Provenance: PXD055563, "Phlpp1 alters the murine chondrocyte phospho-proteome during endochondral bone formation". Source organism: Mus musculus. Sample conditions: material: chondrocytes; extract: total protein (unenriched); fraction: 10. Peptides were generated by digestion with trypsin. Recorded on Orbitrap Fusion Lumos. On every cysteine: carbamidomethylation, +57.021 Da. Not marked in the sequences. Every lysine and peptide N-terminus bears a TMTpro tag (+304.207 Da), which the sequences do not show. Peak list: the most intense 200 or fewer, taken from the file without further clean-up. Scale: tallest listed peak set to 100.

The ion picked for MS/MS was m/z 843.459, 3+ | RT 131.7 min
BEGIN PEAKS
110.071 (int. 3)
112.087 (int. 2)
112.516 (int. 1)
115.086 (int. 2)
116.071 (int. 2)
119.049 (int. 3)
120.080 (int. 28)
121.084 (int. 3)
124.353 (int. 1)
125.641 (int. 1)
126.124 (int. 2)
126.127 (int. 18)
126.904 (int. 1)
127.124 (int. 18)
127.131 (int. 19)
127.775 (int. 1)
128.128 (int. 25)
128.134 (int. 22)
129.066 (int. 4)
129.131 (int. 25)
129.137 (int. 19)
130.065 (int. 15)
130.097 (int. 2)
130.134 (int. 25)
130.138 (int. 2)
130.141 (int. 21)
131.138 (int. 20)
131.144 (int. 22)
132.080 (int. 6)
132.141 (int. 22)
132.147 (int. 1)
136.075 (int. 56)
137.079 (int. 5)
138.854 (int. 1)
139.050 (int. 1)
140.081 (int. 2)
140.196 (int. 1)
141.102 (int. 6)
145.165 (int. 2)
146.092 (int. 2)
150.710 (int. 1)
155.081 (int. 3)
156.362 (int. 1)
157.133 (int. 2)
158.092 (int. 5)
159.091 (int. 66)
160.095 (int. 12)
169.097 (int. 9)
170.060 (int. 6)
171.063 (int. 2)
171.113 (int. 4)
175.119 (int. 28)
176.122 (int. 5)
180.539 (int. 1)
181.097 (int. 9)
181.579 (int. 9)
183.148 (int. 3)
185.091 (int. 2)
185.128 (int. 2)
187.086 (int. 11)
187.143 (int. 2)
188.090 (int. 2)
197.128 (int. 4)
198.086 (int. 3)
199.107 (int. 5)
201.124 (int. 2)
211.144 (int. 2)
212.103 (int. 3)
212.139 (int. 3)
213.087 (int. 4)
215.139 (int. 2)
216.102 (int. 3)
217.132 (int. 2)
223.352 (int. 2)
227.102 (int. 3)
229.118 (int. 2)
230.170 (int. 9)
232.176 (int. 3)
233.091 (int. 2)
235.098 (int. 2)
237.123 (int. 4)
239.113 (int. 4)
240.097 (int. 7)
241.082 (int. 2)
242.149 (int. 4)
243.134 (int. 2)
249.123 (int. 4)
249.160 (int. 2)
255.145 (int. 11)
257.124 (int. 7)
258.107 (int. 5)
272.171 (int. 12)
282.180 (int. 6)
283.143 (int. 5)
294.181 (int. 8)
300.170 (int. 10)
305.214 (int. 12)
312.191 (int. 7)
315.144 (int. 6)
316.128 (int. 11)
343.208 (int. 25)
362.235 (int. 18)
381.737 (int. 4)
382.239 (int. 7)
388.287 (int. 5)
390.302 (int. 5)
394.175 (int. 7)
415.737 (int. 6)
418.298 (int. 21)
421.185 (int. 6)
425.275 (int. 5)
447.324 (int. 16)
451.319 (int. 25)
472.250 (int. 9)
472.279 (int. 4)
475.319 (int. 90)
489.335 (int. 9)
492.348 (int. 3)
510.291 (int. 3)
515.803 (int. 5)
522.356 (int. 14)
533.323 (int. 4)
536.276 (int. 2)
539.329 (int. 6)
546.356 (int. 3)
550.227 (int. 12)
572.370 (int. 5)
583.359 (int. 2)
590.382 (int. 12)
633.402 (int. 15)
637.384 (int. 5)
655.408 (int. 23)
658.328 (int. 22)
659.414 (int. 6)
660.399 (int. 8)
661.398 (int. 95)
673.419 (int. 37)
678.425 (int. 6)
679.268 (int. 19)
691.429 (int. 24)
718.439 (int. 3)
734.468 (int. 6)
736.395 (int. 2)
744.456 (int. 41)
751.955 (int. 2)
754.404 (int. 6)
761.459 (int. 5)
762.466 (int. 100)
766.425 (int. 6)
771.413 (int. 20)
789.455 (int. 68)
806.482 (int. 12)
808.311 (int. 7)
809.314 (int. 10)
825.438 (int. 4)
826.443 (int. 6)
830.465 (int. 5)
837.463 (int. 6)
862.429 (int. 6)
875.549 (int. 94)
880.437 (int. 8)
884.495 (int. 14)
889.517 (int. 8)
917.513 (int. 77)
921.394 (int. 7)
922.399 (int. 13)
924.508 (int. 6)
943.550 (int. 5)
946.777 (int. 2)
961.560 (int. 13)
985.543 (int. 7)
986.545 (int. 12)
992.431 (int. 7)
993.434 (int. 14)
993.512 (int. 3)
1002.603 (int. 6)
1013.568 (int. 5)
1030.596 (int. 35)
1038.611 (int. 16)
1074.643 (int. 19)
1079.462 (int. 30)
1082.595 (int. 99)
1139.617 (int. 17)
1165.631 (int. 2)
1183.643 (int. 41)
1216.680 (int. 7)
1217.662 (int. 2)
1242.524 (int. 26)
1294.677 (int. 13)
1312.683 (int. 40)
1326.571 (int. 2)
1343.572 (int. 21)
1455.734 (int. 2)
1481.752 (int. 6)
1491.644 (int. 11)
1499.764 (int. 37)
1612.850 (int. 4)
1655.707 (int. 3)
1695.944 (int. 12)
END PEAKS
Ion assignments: imm(R-17) (112.087), tag reporter (126.124), tag reporter (126.127), tag reporter (127.124), tag reporter (127.131), tag reporter (128.128), tag reporter (128.134), tag reporter (129.131), tag reporter (129.137), tag reporter (130.134), tag reporter (130.138), tag reporter (130.141), tag reporter (131.138), tag reporter (131.144), tag reporter (132.141), tag reporter (132.147), int(AP-28) (141.102), y1-17 (158.092), imm(W) (159.091), imm(W)+i (160.095), int(AP) (169.097), int(TP-28) (171.113), y1 (175.119), y1+i (176.122), int(TP-18) (181.097), int(TL-28) (187.143), int(TL-18) (197.128), int(TP) (199.107), int(TL) (215.139), int(QL) (242.149), y2-17 (255.145), int(QQ) (257.124), y2 (272.171), int(PTL-18) (294.181), int(LW) (300.170), cleaved tag (305.214), int(PTL) (312.191), int(WQ) (315.144), int(WE) (316.128), y3 (343.208), b1 (362.235), int(PTLL) (425.275), a2 (447.324), y4 (472.250), b2 (475.319), a3 (633.402), y5 (658.328), b3 (661.398), a4 (761.459), y6 (771.413), b4 (789.455), y7 (884.495), a5 (889.517), b5 (917.513), y8 (985.543), a6 (1002.603), b6-17 (1013.568), b6 (1030.596), y9 (1082.595), y10-18 (1165.631), y10 (1183.643), b7 (1216.680), y11-18 (1294.677), y11 (1312.683)
Sequence: GLWQQLWETPTLLWEAPR
Confidence: 99%
Mods: only the fixed ones | Theoretical neutral mass: 2527.3548 Da | Share of listed intensity explained: 51% | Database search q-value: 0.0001 | From protein: Lipase maturation factor 2 (Lmf2, Q8C3X8) | Protein positions: 52-69 | Organism: Mus musculus | Neutral mass: 2527.355 Da | Residues the ladder does not order: none